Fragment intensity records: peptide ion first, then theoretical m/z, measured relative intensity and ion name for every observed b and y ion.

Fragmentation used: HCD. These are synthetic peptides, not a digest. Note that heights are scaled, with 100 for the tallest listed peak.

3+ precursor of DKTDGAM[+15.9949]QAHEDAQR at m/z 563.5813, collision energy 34
175.119	14	y1
244.129	41	b2
303.178	4	y2
345.177	14	b3
368.153	1	b7^2
374.215	35	y3
378.175	16	y6^2
413.694	6	y7^2
460.204	10	b4
477.723	4	y8^2
489.242	21	y4
551.241	14	y9^2
586.759	7	y10^2
588.262	4	b6
600.751	1	b11^2
615.270	56	y11^2
618.284	44	y5
658.265	3	b12^2
672.784	51	y12^2
723.307	100	y13^2
735.298	3	b7
755.343	59	y6
826.380	33	y7
863.356	2	b8
934.393	1	b9
954.439	17	y8
1101.474	2	y9

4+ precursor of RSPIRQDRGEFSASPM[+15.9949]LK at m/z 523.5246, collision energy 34
147.113	39	y1
244.140	1	b2
252.646	1	y4^2
260.197	23	y2
305.693	4	b5^2
337.193	2	b8^3
356.200	1	b9^3
369.722	1	b6^2
399.215	9	b10^3
407.232	1	y3
427.236	7	b7^2
448.237	2	b11^3
477.248	9	b12^3
500.927	18	b13^3
504.285	10	y4
505.286	3	b8^2
529.938	100	b14^3
562.289	18	b15^3
584.302	3	y15^3
591.317	5	y5
611.300	36	b16^3
619.814	1	y11^2
648.995	2	b17^3
662.354	4	y6
749.386	3	y7
750.887	2	b13^2
794.403	2	b14^2
875.949	3	y15^2
916.447	2	b16^2

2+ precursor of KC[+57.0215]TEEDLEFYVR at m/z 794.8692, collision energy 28
175.119	45	y1
274.187	23	y2
289.133	62	b2
390.181	23	b3
437.251	28	y3
519.223	15	b4
584.319	45	y4
648.266	14	b5
713.362	35	y5
730.822	44	y11^2
763.293	35	b6
826.446	65	y6
876.377	14	b7
941.473	48	y7
1005.419	30	b8
1070.515	61	y8
1152.488	11	b9
1199.558	51	y9
1300.606	100	y10
1460.636	73	y11

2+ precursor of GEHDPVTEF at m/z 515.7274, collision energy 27
166.086	100	y1
187.071	2	b2
295.129	11	y2
324.130	9	b3
368.667	12	b7^2
396.177	11	y3
433.188	9	b8^2
439.157	60	b4
536.210	10	b5
592.298	1	y5
635.278	59	b6
736.326	39	b7
865.369	62	b8

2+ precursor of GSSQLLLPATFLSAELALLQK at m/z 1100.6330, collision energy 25
388.255	3	y3
473.235	9	b5
501.340	1	y4
572.377	3	y5
586.320	21	b6
685.461	2	y6
699.404	27	b7
807.977	1	y15^2
814.503	1	y7
885.540	1	y8
972.572	5	y9
1085.656	3	y10
1115.609	4	b11
1228.694	4	b12
1232.725	3	y11
1333.773	4	y12
1404.810	2	y13
1501.862	100	y14
1614.947	18	y15
1728.031	6	y16

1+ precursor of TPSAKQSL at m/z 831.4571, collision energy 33
132.102	3	y1
199.108	52	b2
286.140	37	b3
347.193	12	y3
357.177	79	b4
475.287	58	y4
485.272	100	b5
546.325	25	y5
613.330	84	b6
633.357	14	y6
700.362	34	b7
730.409	23	y7